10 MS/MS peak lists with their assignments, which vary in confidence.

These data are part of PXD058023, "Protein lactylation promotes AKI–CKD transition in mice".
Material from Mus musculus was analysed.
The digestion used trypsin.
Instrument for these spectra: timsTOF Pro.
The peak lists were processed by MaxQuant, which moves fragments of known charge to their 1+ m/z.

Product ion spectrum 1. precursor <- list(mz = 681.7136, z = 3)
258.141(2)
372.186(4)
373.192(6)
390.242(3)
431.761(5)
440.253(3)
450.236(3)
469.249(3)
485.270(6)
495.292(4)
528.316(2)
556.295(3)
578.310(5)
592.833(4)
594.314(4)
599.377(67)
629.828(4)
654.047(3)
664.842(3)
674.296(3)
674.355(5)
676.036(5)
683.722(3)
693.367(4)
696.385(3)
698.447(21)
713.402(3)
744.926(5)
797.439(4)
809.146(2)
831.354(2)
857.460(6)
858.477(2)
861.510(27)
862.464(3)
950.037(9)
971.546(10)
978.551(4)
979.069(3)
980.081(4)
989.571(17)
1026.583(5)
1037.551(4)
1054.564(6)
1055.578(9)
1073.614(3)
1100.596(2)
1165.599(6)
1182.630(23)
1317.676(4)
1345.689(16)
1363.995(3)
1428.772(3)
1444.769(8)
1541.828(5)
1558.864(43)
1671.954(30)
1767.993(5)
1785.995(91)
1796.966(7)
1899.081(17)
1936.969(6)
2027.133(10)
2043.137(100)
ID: SGLNIAHFK[+86.0368]QYVPIIEK
Est. probability: 90%
Precursor error: -0.5 ppm | Matched intensity: 79% | Bond coverage: 12 of 16 | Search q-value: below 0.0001 | Observed mass: 2042.119 Da
Fragment assignments:
ion	m/z
b3	258.14
b4	372.19
b5	485.27
y8++	495.29
y5	599.38
b11-NH3++	664.84
precursor-NH3+++	676.04
b7	693.37
y6	698.45
y7	861.51
y15++	950.04
y8-H2O	971.55
y16++	978.55
y8	989.57
a9	1026.58
b9-NH3	1037.55
b9	1054.56
b10-NH3	1165.60
b10	1182.63
b11	1345.69
b12	1444.77
b13	1541.83
y12	1558.86
y13	1671.95
b15	1767.99
y14	1786.00
y15	1899.08
precursor	2043.14

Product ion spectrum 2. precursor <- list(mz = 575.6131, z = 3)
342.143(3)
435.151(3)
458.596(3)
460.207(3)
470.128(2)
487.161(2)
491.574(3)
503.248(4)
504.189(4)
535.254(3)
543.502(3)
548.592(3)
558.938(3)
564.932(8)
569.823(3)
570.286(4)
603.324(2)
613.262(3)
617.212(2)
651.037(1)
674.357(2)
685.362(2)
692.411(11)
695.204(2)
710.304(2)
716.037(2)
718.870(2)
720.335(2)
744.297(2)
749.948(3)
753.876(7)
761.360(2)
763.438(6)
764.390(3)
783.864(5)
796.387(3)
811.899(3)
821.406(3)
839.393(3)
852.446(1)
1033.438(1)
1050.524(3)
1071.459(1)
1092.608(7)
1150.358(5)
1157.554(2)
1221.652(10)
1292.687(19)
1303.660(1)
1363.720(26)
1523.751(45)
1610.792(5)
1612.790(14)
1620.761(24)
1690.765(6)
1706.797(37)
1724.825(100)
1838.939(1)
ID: NSC[+57.0215]AAEDK[+86.0368]ATHPLPK
Est. probability: 90%
Precursor error: -1.4 ppm | Matched intensity: 55% | Bond coverage: 7 of 14 | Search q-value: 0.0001 | Observed mass: 1723.817 Da
Fragment assignments:
ion	m/z
b5-NH3	487.16
b5	504.19
y6	692.41
y13-NH3++	753.88
b9	1033.44
y9	1092.61
y10	1221.65
y11	1292.69
y12	1363.72
y13	1523.75
y14	1610.79
precursor	1724.83

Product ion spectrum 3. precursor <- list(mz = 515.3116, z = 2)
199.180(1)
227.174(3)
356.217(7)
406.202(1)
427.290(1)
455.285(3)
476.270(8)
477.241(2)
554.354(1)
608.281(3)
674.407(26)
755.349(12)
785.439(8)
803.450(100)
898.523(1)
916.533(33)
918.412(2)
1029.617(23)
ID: ILEVVK[+86.0368]DK
Est. probability: 85%
Precursor error: -3.0 ppm | Matched intensity: 91% | Bond coverage: 5 of 7 | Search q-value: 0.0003 | Observed mass: 1028.609 Da
Fragment assignments:
ion	m/z
a2	199.18
b2	227.17
b3	356.22
a4	427.29
b4	455.29
y3	476.27
b5	554.35
y5	674.41
y6-H2O	785.44
y6	803.45
y7-H2O	898.52
y7	916.53
precursor	1029.62

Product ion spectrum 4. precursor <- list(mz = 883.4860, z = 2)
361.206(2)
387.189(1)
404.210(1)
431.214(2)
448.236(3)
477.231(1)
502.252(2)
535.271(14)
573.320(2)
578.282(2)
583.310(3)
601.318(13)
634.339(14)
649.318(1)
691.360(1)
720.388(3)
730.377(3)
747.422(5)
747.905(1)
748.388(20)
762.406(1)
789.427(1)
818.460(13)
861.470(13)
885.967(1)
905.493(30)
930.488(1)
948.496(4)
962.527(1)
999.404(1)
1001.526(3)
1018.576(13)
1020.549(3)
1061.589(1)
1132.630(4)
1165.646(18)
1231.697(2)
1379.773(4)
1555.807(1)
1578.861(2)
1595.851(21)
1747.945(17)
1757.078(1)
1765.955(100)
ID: AVTDK[+86.0368]FLSAIVSSVDK
Est. probability: 90%
Precursor error: +3.7 ppm | Matched intensity: 90% | Bond coverage: 12 of 15 | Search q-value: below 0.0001 | Observed mass: 1764.957 Da
Fragment assignments:
ion	m/z
y3	361.21
b4	387.19
y4-NH3	431.21
y4	448.24
int DK[+86.0368]F	477.23
y5	535.27
a5	573.32
int TDK[+86.0368]F	578.28
b5-H2O	583.31
b5	601.32
y6	634.34
a6	720.39
b6-H2O	730.38
y7	747.42
y13++	747.91
b6	748.39
y14-H2O++	789.43
y8	818.46
b7	861.47
y9	905.49
b8-H2O	930.49
b8	948.50
b9-H2O	1001.53
y10	1018.58
b10	1132.63
y11	1165.65
b11	1231.70
y12	1379.77
y14	1595.85
precursor	1765.96

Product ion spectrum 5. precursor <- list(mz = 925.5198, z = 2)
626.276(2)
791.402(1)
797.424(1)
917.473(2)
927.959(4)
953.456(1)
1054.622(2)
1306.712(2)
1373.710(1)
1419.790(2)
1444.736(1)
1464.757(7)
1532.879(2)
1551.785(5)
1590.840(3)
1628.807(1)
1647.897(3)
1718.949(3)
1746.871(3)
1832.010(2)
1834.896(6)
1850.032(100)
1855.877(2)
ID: RQELVTK[+86.0368]IDHILDAL
Est. probability: 40%
Observed mass: 1849.025 Da
Fragment assignments:
ion	m/z
b8	1054.62
b10	1306.71
b11	1419.79
b12	1532.88
b13	1647.90
b14	1718.95
precursor	1850.03

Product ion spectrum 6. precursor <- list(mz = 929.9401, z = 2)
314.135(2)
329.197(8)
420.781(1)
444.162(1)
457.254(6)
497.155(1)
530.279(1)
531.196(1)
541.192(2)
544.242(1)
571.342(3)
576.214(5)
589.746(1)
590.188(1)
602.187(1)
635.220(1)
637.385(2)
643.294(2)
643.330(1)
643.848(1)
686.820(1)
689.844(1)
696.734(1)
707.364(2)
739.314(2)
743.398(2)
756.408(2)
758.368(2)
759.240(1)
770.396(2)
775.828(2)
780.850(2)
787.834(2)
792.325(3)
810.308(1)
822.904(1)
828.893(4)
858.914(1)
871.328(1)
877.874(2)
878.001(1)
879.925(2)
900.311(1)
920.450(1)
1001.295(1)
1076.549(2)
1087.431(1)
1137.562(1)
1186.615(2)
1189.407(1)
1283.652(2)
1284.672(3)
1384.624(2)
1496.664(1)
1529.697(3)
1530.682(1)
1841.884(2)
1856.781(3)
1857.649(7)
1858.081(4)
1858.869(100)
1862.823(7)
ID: TTEDEPSEK[+86.0368]DALQPGR
Est. probability: 40%
Observed mass: 1857.866 Da
Fragment assignments:
ion	m/z
b3-H2O	314.14
y3	329.20
y4	457.25
b5	576.21
y7	756.41
y14++	828.89
b8-H2O	871.33
y10	1186.62
y11	1283.65
b12-H2O	1384.62
b13	1530.68
precursor	1858.87

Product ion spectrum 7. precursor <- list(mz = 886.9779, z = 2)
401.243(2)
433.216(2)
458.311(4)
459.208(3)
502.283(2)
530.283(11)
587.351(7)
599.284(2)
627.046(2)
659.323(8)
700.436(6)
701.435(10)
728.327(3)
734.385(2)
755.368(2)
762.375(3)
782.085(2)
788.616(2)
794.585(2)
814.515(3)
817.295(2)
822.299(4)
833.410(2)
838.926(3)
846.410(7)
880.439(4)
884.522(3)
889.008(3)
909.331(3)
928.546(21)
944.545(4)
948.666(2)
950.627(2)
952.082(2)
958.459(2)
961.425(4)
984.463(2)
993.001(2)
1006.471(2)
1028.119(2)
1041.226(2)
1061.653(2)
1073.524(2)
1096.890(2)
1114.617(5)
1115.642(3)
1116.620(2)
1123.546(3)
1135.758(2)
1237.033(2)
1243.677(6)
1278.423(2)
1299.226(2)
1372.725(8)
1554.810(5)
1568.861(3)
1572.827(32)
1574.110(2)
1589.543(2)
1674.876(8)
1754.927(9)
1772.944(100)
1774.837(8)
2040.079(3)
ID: VTK[+72.0211]EEWDIIEGLIR
Est. probability: 90%
Precursor error: +3.2 ppm | Matched intensity: 60% | Bond coverage: 8 of 13 | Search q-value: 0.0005 | Observed mass: 1771.941 Da
Fragment assignments:
ion	m/z
b3	401.24
y4	458.31
int K[+72.0211]EE	459.21
b4	530.28
y5	587.35
b5	659.32
y6	700.44
b12-H2O++	734.39
y8	928.55
b8	1073.52
y9	1114.62
y10	1243.68
y11	1372.73
y12-H2O	1554.81
y12	1572.83
precursor	1772.94

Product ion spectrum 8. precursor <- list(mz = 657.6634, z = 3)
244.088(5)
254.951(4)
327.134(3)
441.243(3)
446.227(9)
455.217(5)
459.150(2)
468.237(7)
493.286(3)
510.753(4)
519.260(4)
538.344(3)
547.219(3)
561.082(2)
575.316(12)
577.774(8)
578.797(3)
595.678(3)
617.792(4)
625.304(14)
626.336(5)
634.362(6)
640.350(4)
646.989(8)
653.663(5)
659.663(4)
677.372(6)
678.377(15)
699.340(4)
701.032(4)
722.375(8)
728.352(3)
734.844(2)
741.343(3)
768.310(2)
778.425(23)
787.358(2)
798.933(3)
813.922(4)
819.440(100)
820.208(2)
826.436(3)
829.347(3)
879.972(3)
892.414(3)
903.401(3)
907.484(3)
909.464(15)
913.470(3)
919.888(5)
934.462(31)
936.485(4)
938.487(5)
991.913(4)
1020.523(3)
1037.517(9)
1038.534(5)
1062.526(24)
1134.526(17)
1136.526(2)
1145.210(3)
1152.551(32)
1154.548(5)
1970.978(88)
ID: LHLQGQTMQDPFGEK[+86.0368]R
Est. probability: 40%
Observed mass: 1969.968 Da
Fragment assignments:
ion	m/z
b8-H2O++	446.23
b9-NH3++	510.75
b9++	519.26
y4	575.32
b11++	625.30
b6	677.37
y5	722.38
b7	778.43
y6	819.44
b8	909.46
y7	934.46
b9	1037.52
y8	1062.53
b10-H2O	1134.53
b10	1152.55
precursor	1970.98

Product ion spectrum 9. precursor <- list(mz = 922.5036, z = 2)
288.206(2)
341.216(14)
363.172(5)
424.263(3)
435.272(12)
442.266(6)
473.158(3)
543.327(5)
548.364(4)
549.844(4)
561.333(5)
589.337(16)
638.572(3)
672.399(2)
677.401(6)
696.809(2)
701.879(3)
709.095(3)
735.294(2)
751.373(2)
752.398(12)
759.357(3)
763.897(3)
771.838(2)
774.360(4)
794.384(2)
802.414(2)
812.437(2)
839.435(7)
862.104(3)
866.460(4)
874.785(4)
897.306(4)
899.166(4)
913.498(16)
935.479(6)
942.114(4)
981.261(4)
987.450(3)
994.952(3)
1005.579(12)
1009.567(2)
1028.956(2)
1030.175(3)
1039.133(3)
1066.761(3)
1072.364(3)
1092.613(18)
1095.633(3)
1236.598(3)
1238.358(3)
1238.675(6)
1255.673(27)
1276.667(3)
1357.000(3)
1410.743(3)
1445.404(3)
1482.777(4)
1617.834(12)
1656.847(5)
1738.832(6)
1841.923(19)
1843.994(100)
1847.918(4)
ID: IINTFYSNK[+86.0368]EIFLR
Est. probability: 90%
Precursor error: +2.5 ppm | Matched intensity: 62% | Bond coverage: 10 of 13 | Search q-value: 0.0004 | Observed mass: 1842.993 Da
Fragment assignments:
ion	m/z
y2	288.21
b3	341.22
b4-H2O	424.26
y3	435.27
b4	442.27
y4	548.36
b5	589.34
y5	677.40
y10++	701.88
b6	752.40
b7	839.44
precursor-H2O++	913.50
b8-H2O	935.48
y7	1005.58
y8	1092.61
y9	1255.67
y12	1617.83
precursor	1843.99

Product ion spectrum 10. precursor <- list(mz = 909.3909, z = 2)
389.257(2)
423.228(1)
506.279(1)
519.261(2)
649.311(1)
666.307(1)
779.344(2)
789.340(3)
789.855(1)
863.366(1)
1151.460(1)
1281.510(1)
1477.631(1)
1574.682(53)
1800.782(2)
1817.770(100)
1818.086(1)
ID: ENPPVEDSSDEDDK[+86.0368]R
Est. probability: 40%
Observed mass: 1816.767 Da
Fragment assignments:
ion	m/z
y2	389.26
b5-H2O	519.26
b6	666.31
y13-NH3++	779.34
y6	863.37
y10	1281.51
y12	1477.63
y13	1574.68
precursor	1817.77